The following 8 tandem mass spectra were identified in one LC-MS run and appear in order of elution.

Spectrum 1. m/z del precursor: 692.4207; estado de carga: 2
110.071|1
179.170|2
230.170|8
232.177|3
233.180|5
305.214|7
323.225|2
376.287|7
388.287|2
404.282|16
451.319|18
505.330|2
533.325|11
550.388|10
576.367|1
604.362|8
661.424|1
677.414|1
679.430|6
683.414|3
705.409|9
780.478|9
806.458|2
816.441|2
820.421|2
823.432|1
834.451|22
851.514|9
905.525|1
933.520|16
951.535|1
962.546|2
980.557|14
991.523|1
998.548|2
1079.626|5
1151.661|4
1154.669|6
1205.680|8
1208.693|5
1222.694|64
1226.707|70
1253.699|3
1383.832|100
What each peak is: 451.319 (y1 +K(+304.21)); 550.388 (y2 +V); 679.430 (y3 +E); 780.478 (y4 +T); 851.514 (y5 +A); 980.557 (y6 +E); 404.282 (b1 +(+304.21)-V); 533.325 (b2 +E); 604.362 (b3 +A); 705.409 (b4 +T); 834.451 (b5 +E); 933.520 (b6 +V); 661.424 (y3-H2O); 962.546 (y6-H2O); 816.441 (b5-H2O); 376.287 (a1); 505.330 (a2); 576.367 (a3); 677.414 (a4); 806.458 (a5); 905.525 (a6); 683.414 (parent-H2O++); 1383.832 (parent); 305.214 (tag ion)
Candidate sequences:
1) (+304.21)-VEATEVK(+304.21) (0.99)
Theoretical neutral mass: 1382.8266 Da
Source protein: Neurobeachin (Nbea, A0A8I6AP41)

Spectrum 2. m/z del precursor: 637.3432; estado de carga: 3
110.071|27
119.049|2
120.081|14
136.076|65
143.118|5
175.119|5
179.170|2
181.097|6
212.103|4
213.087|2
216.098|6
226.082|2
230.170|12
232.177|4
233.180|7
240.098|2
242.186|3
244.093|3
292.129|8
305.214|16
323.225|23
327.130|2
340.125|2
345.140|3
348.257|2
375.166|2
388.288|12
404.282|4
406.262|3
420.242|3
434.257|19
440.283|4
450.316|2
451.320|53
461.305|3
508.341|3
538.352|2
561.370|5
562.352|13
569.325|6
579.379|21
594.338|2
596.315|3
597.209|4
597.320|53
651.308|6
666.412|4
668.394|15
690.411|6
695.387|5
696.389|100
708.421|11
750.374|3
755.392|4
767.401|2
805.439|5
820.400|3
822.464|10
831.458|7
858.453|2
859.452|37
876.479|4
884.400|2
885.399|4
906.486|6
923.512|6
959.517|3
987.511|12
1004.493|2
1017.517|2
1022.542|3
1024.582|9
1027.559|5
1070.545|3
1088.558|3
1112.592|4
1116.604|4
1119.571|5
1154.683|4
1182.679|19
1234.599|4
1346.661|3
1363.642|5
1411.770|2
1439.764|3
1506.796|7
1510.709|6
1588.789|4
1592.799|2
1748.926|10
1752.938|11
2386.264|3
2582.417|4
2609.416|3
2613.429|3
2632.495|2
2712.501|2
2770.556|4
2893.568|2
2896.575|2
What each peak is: 451.320 (y1 +K(+304.21)); 579.379 (y2 +Q); 708.421 (y3 +E); 822.464 (y4 +N); 923.512 (y5 +T); 434.257 (b1 +(+304.21)-E); 597.320 (b2 +Y); 696.389 (b3 +V); 859.452 (b4 +Y); 987.511 (b5 +Q); 1088.558 (b6 +T); 561.370 (y2-H2O); 562.352 (y2-NH3); 690.411 (y3-H2O); 805.439 (y4-NH3); 906.486 (y5-NH3); 1070.545 (b6-H2O); 406.262 (a1); 569.325 (a2); 668.394 (a3); 831.458 (a4); 959.517 (a5); 216.098 (int. TN); 226.082 (int. NE-H2O); 244.093 (int. NE); 292.129 (int. YQ); 327.130 (int. TNE-H2O); 345.140 (int. TNE); 136.076 (imm. Y); 305.214 (tag ion)
Candidate sequences:
1) (+304.21)-EYVYQTNEQK(+304.21) (0.99)
Theoretical neutral mass: 1909.0078 Da

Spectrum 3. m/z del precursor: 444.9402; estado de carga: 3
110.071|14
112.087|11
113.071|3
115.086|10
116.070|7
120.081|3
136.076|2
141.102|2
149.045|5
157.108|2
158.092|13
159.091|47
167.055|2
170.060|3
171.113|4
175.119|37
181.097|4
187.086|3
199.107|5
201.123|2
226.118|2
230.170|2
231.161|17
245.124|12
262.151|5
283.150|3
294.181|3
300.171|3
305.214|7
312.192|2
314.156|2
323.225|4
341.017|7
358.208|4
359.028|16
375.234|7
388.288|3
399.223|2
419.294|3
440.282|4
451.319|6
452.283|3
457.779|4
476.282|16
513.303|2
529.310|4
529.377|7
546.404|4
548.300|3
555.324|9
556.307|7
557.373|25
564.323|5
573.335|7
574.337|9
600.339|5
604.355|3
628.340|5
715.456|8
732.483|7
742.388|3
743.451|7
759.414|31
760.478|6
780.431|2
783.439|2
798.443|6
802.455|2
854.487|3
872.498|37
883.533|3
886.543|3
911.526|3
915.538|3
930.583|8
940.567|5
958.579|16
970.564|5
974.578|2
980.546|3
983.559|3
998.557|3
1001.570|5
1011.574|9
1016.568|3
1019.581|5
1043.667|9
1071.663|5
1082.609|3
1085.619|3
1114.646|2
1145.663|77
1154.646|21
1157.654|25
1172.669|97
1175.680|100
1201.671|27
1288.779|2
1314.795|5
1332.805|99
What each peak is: 175.119 (y1 +R); 262.151 (y2 +S); 375.234 (y3 +L); 476.282 (y4 +T); 573.335 (y5 +P); 759.414 (y6 +W); 872.498 (y7 +L); 231.161 (b1++ +(+304.21)-R); 760.478 (b3 +LW); 958.579 (b5 +PT); 1071.663 (b6 +L); 157.108 (y1-H2O); 158.092 (y1-NH3); 245.124 (y2-NH3); 358.208 (y3-NH3); 555.324 (y5-H2O); 556.307 (y5-NH3); 742.388 (y6-NH3); 854.487 (y7-H2O); 557.373 (b2-NH3); 743.451 (b3-NH3); 940.567 (b5-H2O); 546.404 (a2); 732.483 (a3); 930.583 (a5); 1043.667 (a6); 1332.805 (parent); 294.181 (int. PTL-H2O); 312.192 (int. PTL); 399.223 (int. PTLS); 112.087 (imm. R-NH3); 159.091 (imm. W); 305.214 (tag ion)
Candidate sequences:
1) (+304.21)-RLWPTLSR (0.99)
Theoretical neutral mass: 1331.7998 Da
Source protein: SET binding factor 1 (Sbf1, M0RAP5)

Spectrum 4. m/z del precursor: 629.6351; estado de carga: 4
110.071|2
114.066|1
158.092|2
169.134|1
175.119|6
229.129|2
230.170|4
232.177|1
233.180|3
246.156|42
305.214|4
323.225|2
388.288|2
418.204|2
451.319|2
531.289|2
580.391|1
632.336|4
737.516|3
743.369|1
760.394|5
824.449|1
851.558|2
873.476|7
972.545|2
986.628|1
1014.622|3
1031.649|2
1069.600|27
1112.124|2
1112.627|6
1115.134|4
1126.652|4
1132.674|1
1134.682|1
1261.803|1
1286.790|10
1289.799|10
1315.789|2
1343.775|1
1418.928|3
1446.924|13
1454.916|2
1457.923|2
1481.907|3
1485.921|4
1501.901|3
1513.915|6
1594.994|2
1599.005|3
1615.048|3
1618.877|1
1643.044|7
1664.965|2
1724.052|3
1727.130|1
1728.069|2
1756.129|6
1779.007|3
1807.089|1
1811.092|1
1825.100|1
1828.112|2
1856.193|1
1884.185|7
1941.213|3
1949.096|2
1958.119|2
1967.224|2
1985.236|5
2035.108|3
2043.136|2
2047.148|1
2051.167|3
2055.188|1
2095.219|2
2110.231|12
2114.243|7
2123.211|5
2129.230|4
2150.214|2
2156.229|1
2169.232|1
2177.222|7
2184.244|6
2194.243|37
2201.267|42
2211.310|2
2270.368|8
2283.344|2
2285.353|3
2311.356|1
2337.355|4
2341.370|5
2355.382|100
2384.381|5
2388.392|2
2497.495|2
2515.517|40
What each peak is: 175.119 (y1 +R); 246.156 (y2 +A); 418.204 (y4 +GD); 531.289 (y5 +I); 632.336 (y6 +T); 760.394 (y7 +Q); 873.476 (y8 +L); 972.545 (y9 +V); 1069.600 (y10 +P); 1501.901 (y11 +K(+304.21)); 1664.965 (y12 +Y); 1779.007 (y13 +N); 737.516 (b1 +(+304.21)-K(+304.21)); 851.558 (b2 +N); 1014.622 (b3 +Y); 1446.924 (b4 +K(+304.21)); 1643.044 (b6 +PV); 1756.129 (b7 +L); 1884.185 (b8 +Q); 1985.236 (b9 +T); 2270.368 (b12 +IGD); 158.092 (y1-NH3); 229.129 (y2-NH3); 743.369 (y7-NH3); 1967.224 (b9-H2O); 986.628 (a3); 1418.928 (a4); 1615.048 (a6); 1856.193 (a8); 2515.517 (parent); 305.214 (tag ion)
Candidate sequences:
1) (+304.21)-K(+304.21)NYK(+304.21)PVLQTIGDAR (0.99)
Theoretical neutral mass: 2514.5104 Da

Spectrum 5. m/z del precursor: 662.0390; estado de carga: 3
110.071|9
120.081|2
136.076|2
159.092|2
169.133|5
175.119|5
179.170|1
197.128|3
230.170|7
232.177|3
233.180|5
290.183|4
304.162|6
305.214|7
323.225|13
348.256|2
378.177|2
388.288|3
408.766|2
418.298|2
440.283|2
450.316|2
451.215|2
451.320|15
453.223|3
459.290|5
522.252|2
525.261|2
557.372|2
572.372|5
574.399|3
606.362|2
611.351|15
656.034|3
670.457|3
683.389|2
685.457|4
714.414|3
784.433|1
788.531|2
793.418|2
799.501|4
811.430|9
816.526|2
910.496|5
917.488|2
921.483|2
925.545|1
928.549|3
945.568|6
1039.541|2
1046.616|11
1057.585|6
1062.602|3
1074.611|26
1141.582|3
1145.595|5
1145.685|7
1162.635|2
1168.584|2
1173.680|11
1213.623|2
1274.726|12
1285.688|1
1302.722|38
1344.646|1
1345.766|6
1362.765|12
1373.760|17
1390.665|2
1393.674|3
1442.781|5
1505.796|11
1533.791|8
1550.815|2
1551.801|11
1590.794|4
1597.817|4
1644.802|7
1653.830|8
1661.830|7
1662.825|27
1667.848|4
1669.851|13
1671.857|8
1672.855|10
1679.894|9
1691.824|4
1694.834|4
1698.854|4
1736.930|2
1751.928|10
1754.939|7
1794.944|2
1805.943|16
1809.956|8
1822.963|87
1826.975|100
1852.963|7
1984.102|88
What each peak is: 451.320 (y1 +K(+304.21)); 611.351 (y2 +C(+57.02)); 811.430 (y4 +EA); 910.496 (y5 +V); 1039.541 (y6 +E); 1168.584 (y7 +E); 418.298 (b1 +(+304.21)-L); 574.399 (b2 +R); 816.526 (b4 +IE); 408.766 (b4++); 945.568 (b5 +E); 1074.611 (b6 +E); 1173.680 (b7 +V); 1302.722 (b8 +E); 1373.760 (b9 +A); 1533.791 (b10 +C(+57.02)); 793.418 (y4-H2O); 1393.674 (y9-NH3); 557.372 (b2-NH3); 670.457 (b3-NH3); 799.501 (b4-NH3); 928.549 (b5-NH3); 1057.585 (b6-NH3); 1285.688 (b8-NH3); 788.531 (a4); 1046.616 (a6); 1145.685 (a7); 1274.726 (a8); 1345.766 (a9); 1505.796 (a10); 656.034 (parent-H2O+++); 1984.102 (parent); 305.214 (tag ion)
Candidate sequences:
1) (+304.21)-LRIEEEVEAC(+57.02)K(+304.21) (0.99)
Theoretical neutral mass: 1983.0956 Da
Source protein: Microtubule-actin cross-linking factor 1 (Macf1, D3ZHV2)

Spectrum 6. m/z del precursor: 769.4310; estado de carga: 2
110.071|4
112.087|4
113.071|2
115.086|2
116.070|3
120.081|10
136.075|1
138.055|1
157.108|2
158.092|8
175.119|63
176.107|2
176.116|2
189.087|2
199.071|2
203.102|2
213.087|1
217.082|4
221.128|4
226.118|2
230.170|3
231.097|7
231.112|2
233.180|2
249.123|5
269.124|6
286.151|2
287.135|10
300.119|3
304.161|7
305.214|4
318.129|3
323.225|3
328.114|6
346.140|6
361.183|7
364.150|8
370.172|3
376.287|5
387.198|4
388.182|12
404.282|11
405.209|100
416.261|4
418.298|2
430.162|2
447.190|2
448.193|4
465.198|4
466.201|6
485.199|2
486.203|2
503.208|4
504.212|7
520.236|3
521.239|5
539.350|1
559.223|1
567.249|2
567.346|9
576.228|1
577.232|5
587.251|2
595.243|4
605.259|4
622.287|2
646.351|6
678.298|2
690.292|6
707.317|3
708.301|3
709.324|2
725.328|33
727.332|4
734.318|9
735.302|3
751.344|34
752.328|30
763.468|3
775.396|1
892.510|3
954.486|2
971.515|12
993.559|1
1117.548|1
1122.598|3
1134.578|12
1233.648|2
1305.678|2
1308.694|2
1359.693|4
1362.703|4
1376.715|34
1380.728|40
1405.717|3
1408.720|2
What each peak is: 175.119 (y1 +R); 416.261 (y3 +LQ); 646.351 (y5 +TE); 775.396 (y6 +E); 971.515 (y8 +PV); 1134.578 (y9 +Y); 404.282 (b1 +(+304.21)-V); 567.346 (b2 +Y); 763.468 (b4 +PV); 892.510 (b5 +E); 993.559 (b6 +T); 1122.598 (b7 +E); 157.108 (y1-H2O); 158.092 (y1-NH3); 286.151 (y2-NH3); 954.486 (y8-NH3); 1117.548 (y9-NH3); 376.287 (a1); 539.350 (a2); 112.087 (imm. R-NH3); 136.075 (imm. Y); 305.214 (tag ion)
Candidate sequences:
1) (+304.21)-VYPVETELQR (0.99)
Theoretical neutral mass: 1536.8472 Da
Source protein: Acyl-CoA dehydrogenase family, member 10 (Acad10, A0ABZ3NNP8)

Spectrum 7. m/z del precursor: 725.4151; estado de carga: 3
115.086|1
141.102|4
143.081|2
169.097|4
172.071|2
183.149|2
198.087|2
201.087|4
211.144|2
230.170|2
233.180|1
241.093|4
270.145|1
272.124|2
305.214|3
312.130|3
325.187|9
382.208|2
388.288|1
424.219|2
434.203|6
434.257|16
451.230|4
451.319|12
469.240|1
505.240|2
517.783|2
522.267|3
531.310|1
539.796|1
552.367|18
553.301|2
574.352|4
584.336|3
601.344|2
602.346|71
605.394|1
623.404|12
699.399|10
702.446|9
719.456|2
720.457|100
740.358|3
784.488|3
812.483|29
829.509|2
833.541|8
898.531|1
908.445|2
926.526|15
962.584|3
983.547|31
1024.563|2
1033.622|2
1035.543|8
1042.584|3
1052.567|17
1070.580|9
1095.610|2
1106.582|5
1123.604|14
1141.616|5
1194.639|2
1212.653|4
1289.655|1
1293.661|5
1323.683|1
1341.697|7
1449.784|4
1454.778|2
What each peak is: 451.319 (y1 +K(+304.21)); 552.367 (y2 +T); 623.404 (y3 +A); 720.457 (y4 +P); 833.541 (y5 +L); 962.584 (y6 +E); 1033.622 (y7 +A); 434.257 (b1 +(+304.21)-E); 531.310 (b2 +P); 602.346 (b3 +A); 699.399 (b4 +P); 812.483 (b5 +L); 926.526 (b6 +N); 983.547 (b7 +G); 1070.580 (b8 +S); 1141.616 (b9 +A); 1212.653 (b10 +A); 1341.697 (b11 +E); 1454.778 (b12 +L); 605.394 (y3-H2O); 702.446 (y4-H2O); 584.336 (b3-H2O); 1052.567 (b8-H2O); 1123.604 (b9-H2O); 1194.639 (b10-H2O); 1323.683 (b11-H2O); 574.352 (a3); 784.488 (a5); 898.531 (a6); 1042.584 (a8); 115.086 (int. AA-CO); 141.102 (int. PA-CO); 143.081 (int. AA); 169.097 (int. PA); 172.071 (int. NG); 183.149 (int. PL-CO); 201.087 (int. AE); 211.144 (int. PL); 270.145 (int. PAT); 272.124 (int. AAE); 325.187 (int. PLN); 382.208 (int. PLNG); 469.240 (int. PLNGS); 305.214 (tag ion)
Candidate sequences:
1) (+304.21)-EPAPLNGSAAELPATK(+304.21) (0.99)
Theoretical neutral mass: 2173.2240 Da
Source protein: Paralemmin-1 (Palm, Q920Q0)

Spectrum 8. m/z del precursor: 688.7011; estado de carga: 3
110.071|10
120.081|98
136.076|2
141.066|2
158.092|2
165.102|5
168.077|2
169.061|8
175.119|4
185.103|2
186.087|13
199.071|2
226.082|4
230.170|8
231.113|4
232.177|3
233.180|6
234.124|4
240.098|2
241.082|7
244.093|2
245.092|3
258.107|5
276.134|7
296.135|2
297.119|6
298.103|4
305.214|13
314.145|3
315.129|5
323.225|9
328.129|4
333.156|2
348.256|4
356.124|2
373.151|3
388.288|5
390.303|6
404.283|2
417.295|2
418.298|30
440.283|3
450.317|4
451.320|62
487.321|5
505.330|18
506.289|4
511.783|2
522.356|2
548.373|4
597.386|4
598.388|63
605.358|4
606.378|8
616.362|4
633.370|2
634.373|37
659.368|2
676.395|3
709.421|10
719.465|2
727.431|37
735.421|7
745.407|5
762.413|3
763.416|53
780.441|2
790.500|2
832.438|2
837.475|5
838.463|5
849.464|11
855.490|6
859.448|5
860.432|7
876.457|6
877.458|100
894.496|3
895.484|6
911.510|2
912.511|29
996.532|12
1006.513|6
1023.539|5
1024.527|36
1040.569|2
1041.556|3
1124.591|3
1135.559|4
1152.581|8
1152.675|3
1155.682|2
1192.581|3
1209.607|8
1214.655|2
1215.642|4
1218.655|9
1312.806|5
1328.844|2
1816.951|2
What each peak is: 451.320 (y1 +K(+304.21)); 598.388 (y2 +F); 727.431 (y3 +E); 855.490 (y4 +Q); 912.511 (y5 +G); 1040.569 (y6 +Q); 418.298 (b1 +(+304.21)-L); 505.330 (b2 +S); 634.373 (b3 +E); 763.416 (b4 +E); 877.458 (b5 +N); 1024.527 (b6 +F); 1152.581 (b7 +Q); 1209.607 (b8 +G); 709.421 (y3-H2O); 837.475 (y4-H2O); 838.463 (y4-NH3); 894.496 (y5-H2O); 895.484 (y5-NH3); 1023.539 (y6-NH3); 511.783 (y6-H2O++); 487.321 (b2-H2O); 616.362 (b3-H2O); 745.407 (b4-H2O); 859.448 (b5-H2O); 860.432 (b5-NH3); 1006.513 (b6-H2O); 1135.559 (b7-NH3); 1192.581 (b8-NH3); 390.303 (a1); 606.378 (a3); 735.421 (a4); 849.464 (a5); 996.532 (a6); 1124.591 (a7); 158.092 (int. QG-CO); 186.087 (int. QG); 226.082 (int. EN-H2O); 240.098 (int. QE-H2O); 244.093 (int. EN); 258.107 (int. QE); 276.134 (int. FQ); 297.119 (int. GQE-H2O); 314.145 (int. QGQ); 315.129 (int. GQE); 333.156 (int. FQG); 120.081 (imm. F); 305.214 (tag ion)
Candidate sequences:
1) (+304.21)-LSEENFQGQEFK(+304.21) (0.99)
Theoretical neutral mass: 2063.0821 Da
Source protein: Methionine synthase (Mtr, Q9Z2Q4)

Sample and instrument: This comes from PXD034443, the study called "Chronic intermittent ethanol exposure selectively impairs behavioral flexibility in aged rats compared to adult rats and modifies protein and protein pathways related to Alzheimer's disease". The material is from Rattus norvegicus. Sample conditions: material: hippocampus; time: aged (70 weeks old at start); tmt mix: ethanol gavage and water gavage rats; fraction: 21. Proteolysis: trypsin. Spectra were acquired on Q Exactive HF.